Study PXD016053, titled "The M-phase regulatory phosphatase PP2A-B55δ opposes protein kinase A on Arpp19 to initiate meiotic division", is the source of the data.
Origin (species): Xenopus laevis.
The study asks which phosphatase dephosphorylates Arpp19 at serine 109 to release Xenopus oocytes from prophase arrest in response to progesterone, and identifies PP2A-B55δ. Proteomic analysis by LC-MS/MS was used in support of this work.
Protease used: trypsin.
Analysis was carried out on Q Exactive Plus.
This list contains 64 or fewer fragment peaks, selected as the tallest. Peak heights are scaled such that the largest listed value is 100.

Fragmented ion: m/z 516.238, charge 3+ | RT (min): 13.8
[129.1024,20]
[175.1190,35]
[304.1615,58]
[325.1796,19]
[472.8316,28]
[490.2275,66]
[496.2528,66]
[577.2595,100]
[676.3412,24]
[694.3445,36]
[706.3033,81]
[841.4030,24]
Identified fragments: y1 175.12; y2 304.16; y4 490.23; y5 577.26; y6 706.30; b7 841.40; b4-H2O 496.25; b6-H2O 694.34
Assignment: EIRDPTEESGEER
Estimated confidence: 90%
Lower-ranked matches: none in contention
Chemical formula: C61H99N19O28 | Calculated mass: 1545.6907 Da | Precursor neutral mass: 1545.692 Da | Order not shown by the fragments: E1-E7, G10-E11